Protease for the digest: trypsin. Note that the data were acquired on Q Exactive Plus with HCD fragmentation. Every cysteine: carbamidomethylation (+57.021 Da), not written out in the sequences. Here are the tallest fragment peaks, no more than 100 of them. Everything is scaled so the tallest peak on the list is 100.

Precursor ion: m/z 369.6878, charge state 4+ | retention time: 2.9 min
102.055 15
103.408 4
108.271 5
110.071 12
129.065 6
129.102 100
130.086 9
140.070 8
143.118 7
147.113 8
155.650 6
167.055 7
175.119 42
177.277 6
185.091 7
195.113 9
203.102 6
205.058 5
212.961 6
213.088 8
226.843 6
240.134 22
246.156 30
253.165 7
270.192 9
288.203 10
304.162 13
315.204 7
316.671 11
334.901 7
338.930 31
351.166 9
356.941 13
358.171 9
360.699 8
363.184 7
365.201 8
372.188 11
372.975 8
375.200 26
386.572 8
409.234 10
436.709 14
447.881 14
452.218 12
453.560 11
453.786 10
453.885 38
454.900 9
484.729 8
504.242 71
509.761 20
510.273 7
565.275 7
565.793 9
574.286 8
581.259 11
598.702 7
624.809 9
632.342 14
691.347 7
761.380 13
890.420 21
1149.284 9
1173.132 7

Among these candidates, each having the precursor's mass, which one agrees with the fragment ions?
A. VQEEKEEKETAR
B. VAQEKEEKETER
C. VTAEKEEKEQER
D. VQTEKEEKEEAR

D: VQTEKEEKEEAR. b and y ions matched: 6 for A, 2 for B, 2 for C and 11 for D.

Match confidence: firm
Labelled peaks: 175.119 -> y1+; 246.156 -> y2+; 375.200 -> y3+; 504.242 -> y4+; 632.342 -> y5+; 316.671 -> y5++; 761.380 -> y6+; 890.420 -> y7+; 509.761 -> y8++; 574.286 -> y9++; 624.809 -> y10++; 358.171 -> y3-NH3+; 372.188 -> y6-H2O++; 436.709 -> y7-H2O++; 565.275 -> y9-H2O++; 102.055 -> imm. E